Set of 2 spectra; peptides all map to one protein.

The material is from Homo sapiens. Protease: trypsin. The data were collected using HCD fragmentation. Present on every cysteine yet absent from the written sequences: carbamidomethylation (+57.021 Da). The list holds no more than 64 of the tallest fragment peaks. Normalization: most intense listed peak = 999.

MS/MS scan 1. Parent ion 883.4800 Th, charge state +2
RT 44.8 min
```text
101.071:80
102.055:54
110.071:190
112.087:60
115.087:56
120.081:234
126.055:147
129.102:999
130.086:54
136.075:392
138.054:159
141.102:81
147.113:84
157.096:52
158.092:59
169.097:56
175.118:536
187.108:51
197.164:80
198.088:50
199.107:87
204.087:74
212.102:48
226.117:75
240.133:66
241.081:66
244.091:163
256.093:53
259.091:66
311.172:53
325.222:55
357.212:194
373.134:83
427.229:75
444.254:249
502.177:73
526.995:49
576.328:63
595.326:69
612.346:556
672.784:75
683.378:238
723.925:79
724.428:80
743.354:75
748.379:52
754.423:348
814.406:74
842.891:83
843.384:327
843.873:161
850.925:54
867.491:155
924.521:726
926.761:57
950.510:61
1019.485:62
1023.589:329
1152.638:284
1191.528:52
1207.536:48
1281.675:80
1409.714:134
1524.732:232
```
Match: KIN[+0.9840]QEEVGLAAPAPTAR
Conf.: 98%
Other candidates: n/a
Peak identities:
```text
101.071:80 Imm-Q
102.055:54 Imm-E
110.071:190 ?
112.087:60 Imm-R-NH3
115.087:56 ?
120.081:234 ?
126.055:147 ?
129.102:999 int VG-CO
130.086:54 ?
136.075:392 ?
138.054:159 ?
141.102:81 int AP-CO
147.113:84 ?
157.096:52 int VG
158.092:59 y1-NH3
169.097:56 int AP
175.118:536 y1
187.108:51 ?
197.164:80 ?
198.088:50 ?
199.107:87 int PT
204.087:74 ?
212.102:48 ?
226.117:75 ?
240.133:66 int AAP
241.081:66 int EE-H2O
244.091:163 int N[+0.9840]Q
256.093:53 ?
259.091:66 int EE
311.172:53 int AAPA
325.222:55 ?
357.212:194 b3
373.134:83 int N[+0.9840]QE
427.229:75 y4-NH3
444.254:249 y4
502.177:73 int N[+0.9840]QEE
526.995:49 ?
576.328:63 ?
595.326:69 y6-NH3
612.346:556 y6
672.784:75 ?
683.378:238 y7
723.925:79 ?
724.428:80 ?
743.354:75 b6
748.379:52 ?
754.423:348 y8
814.406:74 ?
842.891:83 ?
843.384:327 ?
843.873:161 ?
850.925:54 ?
867.491:155 y9
924.521:726 y10
926.761:57 ?
950.510:61 ?
1019.485:62 ?
1023.589:329 y11
1152.638:284 y12
1191.528:52 ?
1207.536:48 ?
1281.675:80 y13
1409.714:134 y14
1524.732:232 ?
```

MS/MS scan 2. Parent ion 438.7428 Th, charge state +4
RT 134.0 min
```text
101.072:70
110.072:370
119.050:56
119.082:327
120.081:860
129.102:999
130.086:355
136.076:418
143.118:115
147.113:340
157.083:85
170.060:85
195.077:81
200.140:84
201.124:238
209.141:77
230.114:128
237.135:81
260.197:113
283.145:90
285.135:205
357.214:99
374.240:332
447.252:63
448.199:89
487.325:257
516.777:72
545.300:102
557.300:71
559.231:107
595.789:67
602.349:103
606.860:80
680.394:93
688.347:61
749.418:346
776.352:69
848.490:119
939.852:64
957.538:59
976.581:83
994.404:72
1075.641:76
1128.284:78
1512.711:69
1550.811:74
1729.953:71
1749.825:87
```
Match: TQYFHVKVFDINLK
Conf.: 99%
Other candidates: n/a
Peak identities:
```text
101.072:70 Imm-Q
110.072:370 Imm-H
119.050:56 ?
119.082:327 ?
120.081:860 Imm-F
129.102:999 y1-H2O
130.086:355 y1-NH3
136.076:418 Imm-Y
143.118:115 ?
147.113:340 y1
157.083:85 ?
170.060:85 ?
195.077:81 ?
200.140:84 ?
201.124:238 ?
209.141:77 int HV-CO
230.114:128 b2
237.135:81 int HV
260.197:113 y2
283.145:90 ?
285.135:205 int FH
357.214:99 y3-NH3
374.240:332 y3
447.252:63 ?
448.199:89 int YFH
487.325:257 y4
516.777:72 ?
545.300:102 ?
557.300:71 ?
559.231:107 ?
595.789:67 ?
602.349:103 y5
606.860:80 y10++
680.394:93 y11++
688.347:61 ?
749.418:346 y6
776.352:69 ?
848.490:119 y7
939.852:64 ?
957.538:59 ?
976.581:83 y8
994.404:72 ?
1075.641:76 y9
1128.284:78 ?
1512.711:69 ?
1550.811:74 ?
1729.953:71 ?
1749.825:87 ?
```

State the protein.
Myeloid cell nuclear differentiation antigen (MNDA, P41218).

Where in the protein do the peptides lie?
KINQEEVGLAAPAPTAR (103-119), TQYFHVKVFDINLK (244-257).

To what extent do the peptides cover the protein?
They cover 8% of the protein, 31 of its 407 residues.